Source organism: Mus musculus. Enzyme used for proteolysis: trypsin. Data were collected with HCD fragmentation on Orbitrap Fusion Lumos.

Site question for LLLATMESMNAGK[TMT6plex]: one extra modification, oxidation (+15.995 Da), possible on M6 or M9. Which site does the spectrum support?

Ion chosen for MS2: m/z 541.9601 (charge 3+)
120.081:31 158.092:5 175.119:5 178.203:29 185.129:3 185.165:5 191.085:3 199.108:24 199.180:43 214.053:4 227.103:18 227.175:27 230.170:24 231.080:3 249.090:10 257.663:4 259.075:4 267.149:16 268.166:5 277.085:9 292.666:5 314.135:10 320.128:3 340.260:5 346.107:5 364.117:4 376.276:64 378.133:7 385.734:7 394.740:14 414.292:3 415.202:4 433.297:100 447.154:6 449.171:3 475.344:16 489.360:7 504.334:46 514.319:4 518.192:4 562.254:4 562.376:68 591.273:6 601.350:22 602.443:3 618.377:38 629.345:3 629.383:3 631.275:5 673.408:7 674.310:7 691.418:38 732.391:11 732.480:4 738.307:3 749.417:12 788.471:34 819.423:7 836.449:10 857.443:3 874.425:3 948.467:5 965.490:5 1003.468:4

The site turns out to be M6: LLLATM[Oxidation]ESMNAGK[TMT6plex]. Putting the modification on M6 matches y5 at 749.417, y6 at 836.449 and y7 at 965.490; putting it on M9 does not.

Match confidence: 99%
Interpreted peaks:
* 433.297 = y2
* 376.276 = y1
* 504.334 = y3
* 199.180 = a2
* 618.377 = y4
* 227.175 = b2
* 230.170 = tag ion
* 601.350 = y4-17
* 749.417 = y5
* 732.391 = y5-17
* 836.449 = y6
* 249.090 = internal-TM[Oxidation]
* 277.085 = internal-M[Oxidation]E
* 819.423 = y6-17
* 378.133 = internal-TM[Oxidation]E
* 346.107 = internal-M[Oxidation]ES-18
* 965.490 = y7
* 948.467 = y7-17
* 340.260 = b3
* 364.117 = internal-M[Oxidation]ES
* 259.075 = internal-M[Oxidation]E-18
* 185.129 = internal-LA
* 320.128 = internal-ATM[Oxidation]
* 231.080 = internal-TM[Oxidation]-18
* 449.171 = internal-ATM[Oxidation]E
* 857.443 = b8-18